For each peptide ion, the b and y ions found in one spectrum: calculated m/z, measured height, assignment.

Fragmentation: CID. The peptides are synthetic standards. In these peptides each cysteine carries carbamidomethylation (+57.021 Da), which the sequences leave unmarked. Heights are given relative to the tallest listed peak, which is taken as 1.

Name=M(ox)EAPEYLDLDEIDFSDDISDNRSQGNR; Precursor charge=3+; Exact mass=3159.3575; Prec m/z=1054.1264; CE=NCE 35
M/Z	RelativeIntensity	Ion
348.122	0.06	b3+
416.213	0.01	y7++
573.784	0.02	y10++
631.298	0.02	y11++
732.327	0.01	y13++
737.281	0.01	b6+
805.861	0.04	y14++
831.418	0.01	y7+
850.365	0.03	b7+
863.375	0.04	y15++
919.917	0.02	y16++
965.392	0.02	b8+
984.438	0.03	y17++
1033.477	0.03	y9+
1098.494	0.06	y19++
1146.561	0.01	y10+
1156.007	0.13	y20++
1212.549	0.10	y21++
1261.588	0.01	y11+
1294.081	0.07	y22++
1358.602	0.03	y23++
1407.128	1.00	y24++
1408.098	0.94	b24++
1435.630	0.01	b12+
1442.647	0.13	y25++

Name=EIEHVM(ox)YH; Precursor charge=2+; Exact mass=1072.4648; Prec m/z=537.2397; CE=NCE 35
M/Z	RelativeIntensity	Ion
156.077	0.28	y1+
243.134	0.20	b2+
283.126	0.03	y4++
319.140	0.53	y2+
351.655	0.66	y5++
372.177	0.13	b3+
378.173	0.03	b6++
416.176	0.75	y6++
459.705	0.06	b7++
466.175	0.72	y3+
472.718	0.57	y7++
509.235	0.46	b4+
565.244	0.85	y4+
608.304	0.32	b5+
702.303	1.00	y5+
755.339	0.27	b6+
831.345	0.85	y6+
918.403	0.63	b7+
944.429	0.03	y7+

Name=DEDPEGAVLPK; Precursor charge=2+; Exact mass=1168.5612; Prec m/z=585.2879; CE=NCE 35
M/Z	RelativeIntensity	Ion
244.166	0.26	y2+
245.077	0.30	b2+
357.250	0.25	y3+
360.104	0.46	b3+
405.740	0.36	y8++
456.318	0.07	y4+
457.157	0.04	b4+
527.355	0.06	y5+
643.221	0.02	b6+
713.419	0.05	y7+
714.258	0.08	b7+
810.472	1.00	y8+
813.326	0.28	b8+
925.499	0.53	y9+
926.410	0.68	b9+
1023.463	0.02	b10+

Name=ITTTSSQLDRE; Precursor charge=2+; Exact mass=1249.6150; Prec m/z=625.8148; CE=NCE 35
M/Z	RelativeIntensity	Ion
215.139	0.17	b2+
304.162	0.24	y2+
316.187	0.01	b3+
417.234	0.08	b4+
419.188	0.42	y3+
468.225	0.18	y8++
504.266	0.08	b5+
518.749	0.58	y9++
532.273	0.48	y4+
552.288	0.68	b10++
569.273	0.10	y10++
591.298	0.03	b6+
660.331	0.31	y5+
719.357	0.13	b7+
747.363	0.83	y6+
832.441	0.17	b8+
834.395	0.80	y7+
935.443	0.43	y8+
947.468	0.21	b9+
1036.491	1.00	y9+
1103.569	0.11	b10+
1137.538	0.13	y10+

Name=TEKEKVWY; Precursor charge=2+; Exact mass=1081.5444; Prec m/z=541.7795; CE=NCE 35
M/Z	RelativeIntensity	Ion
182.081	0.19	y1+
231.098	0.30	b2+
358.203	0.02	b6++
359.193	0.06	b3+
368.160	0.35	y2+
426.734	0.77	y6++
451.243	1.00	b7++
467.229	0.08	y3+
488.235	0.23	b4+
491.256	0.11	y7++
595.324	0.15	y4+
616.330	0.15	b5+
715.398	0.49	b6+
724.366	0.39	y5+
852.461	0.72	y6+
901.478	0.30	b7+

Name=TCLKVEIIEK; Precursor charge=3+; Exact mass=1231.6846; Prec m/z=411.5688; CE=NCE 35
M/Z	RelativeIntensity	Ion
147.113	0.07	y1+
195.123	0.03	y3++
251.665	0.04	y4++
262.086	0.24	b2+
276.155	0.07	y2+
301.670	0.04	b5++
316.187	0.08	y5++
365.721	0.09	y6++
366.191	0.14	b6++
375.170	0.10	b3+
389.239	0.29	y3+
422.733	0.05	b7++
429.768	0.20	y7++
479.276	0.07	b8++
486.310	1.00	y8++
502.324	0.18	y4+
503.265	0.32	b4+
543.797	0.05	b9++
566.326	0.64	y9++
602.333	0.02	b5+
631.366	0.08	y5+
730.435	0.14	y6+
731.376	0.10	b6+
844.460	0.05	b7+
957.544	0.02	b8+

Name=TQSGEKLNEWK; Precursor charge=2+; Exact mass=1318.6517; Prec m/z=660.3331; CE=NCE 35
M/Z	RelativeIntensity	Ion
230.114	0.18	b2+
316.156	0.07	b6++
317.146	0.05	b3+
333.192	0.55	y2+
462.235	0.05	y3+
502.264	0.02	y8++
503.210	0.07	b5+
545.780	0.65	y9++
576.278	0.19	y4+
587.280	0.05	b10++
609.809	0.12	y10++
631.305	0.04	b6+
689.362	0.21	y5+
744.389	0.12	b7+
817.457	0.24	y6+
858.432	0.09	b8+
946.499	0.07	y7+
987.474	0.79	b9+
1003.521	0.27	y8+
1090.553	1.00	y9+
1173.553	0.22	b10+

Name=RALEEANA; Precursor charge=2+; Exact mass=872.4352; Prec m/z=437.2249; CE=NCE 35
M/Z	RelativeIntensity	Ion
204.098	0.15	y2+
228.146	0.01	b2+
275.135	0.07	y3+
335.680	0.36	b6++
341.230	0.07	b3+
392.701	1.00	b7++
404.178	0.08	y4+
470.272	0.15	b4+
533.220	0.03	y5+
599.315	0.32	b5+
646.304	0.10	y6+
670.352	0.39	b6+
784.395	0.14	b7+

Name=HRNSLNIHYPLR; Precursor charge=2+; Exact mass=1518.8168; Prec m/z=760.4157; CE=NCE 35
M/Z	RelativeIntensity	Ion
288.203	0.04	y2+
294.167	0.12	b2+
385.256	0.34	y3+
408.210	0.06	b3+
486.760	0.14	b8++
495.242	0.06	b4+
548.319	0.38	y4+
556.814	0.04	y9++
568.291	0.26	b9++
608.326	0.08	b5+
613.836	0.12	y10++
616.818	0.08	b10++
673.360	0.16	b11++
685.378	0.38	y5+
691.886	0.42	y11++
722.369	0.26	b6+
798.462	0.18	y6+
835.453	0.22	b7+
912.505	0.18	y7+
972.512	0.44	b8+
1025.589	0.16	y8+
1112.621	0.40	y9+
1135.576	0.94	b9+
1226.664	1.00	y10+
1232.628	0.04	b10+
1345.712	0.44	b11+

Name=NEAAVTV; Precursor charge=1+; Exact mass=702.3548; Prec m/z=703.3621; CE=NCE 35
M/Z	RelativeIntensity	Ion
244.093	0.06	b2+
315.130	0.16	b3+
386.167	0.41	b4+
389.239	0.03	y4+
460.277	0.04	y5+
485.235	1.00	b5+
586.283	0.61	b6+

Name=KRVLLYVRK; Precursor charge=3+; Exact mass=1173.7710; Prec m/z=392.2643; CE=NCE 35
M/Z	RelativeIntensity	Ion
147.113	0.05	y1+
249.182	0.10	b4++
283.176	0.67	y4++
303.214	0.14	y2+
305.724	0.24	b5++
339.719	0.14	y5++
384.272	0.19	b3+
402.282	0.52	y3+
436.789	0.10	b7++
497.356	0.19	b4+
514.840	0.29	b8++
523.845	1.00	y8++
565.346	0.86	y4+
610.440	0.10	b5+
678.430	0.10	y5+